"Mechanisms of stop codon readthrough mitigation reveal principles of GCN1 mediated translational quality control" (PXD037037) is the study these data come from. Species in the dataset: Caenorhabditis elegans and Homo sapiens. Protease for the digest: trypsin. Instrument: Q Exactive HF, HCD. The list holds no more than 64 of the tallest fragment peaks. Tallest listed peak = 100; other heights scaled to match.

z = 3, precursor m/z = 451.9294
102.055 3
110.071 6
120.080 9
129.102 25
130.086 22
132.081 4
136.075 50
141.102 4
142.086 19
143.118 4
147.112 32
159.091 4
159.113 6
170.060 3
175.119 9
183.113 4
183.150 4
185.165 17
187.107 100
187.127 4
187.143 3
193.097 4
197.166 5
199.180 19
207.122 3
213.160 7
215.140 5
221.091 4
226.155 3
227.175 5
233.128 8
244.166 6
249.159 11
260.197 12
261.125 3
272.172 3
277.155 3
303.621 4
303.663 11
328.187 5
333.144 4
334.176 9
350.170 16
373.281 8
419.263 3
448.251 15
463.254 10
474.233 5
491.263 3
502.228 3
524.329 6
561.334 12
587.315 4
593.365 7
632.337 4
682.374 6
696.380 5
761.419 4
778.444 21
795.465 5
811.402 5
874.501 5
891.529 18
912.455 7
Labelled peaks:
* 136.075 = immonium Y
* 147.112 = y1
* 129.102 = y1-H2O
* 130.086 = y1-NH3
* 778.444 = y7
* 891.529 = y8
* 260.197 = y2
* 249.159 = a2
* 463.254 = b3
* 334.176 = int(GYL)
* 373.281 = y3
* 593.365 = y5
* 874.501 = y8-NH3
* 761.419 = b6
* 187.143 = y3++
* 277.155 = b2
Match: IYK(+58.01)IGQGYLIK
Match confidence: leaning
Lower-ranked matches: none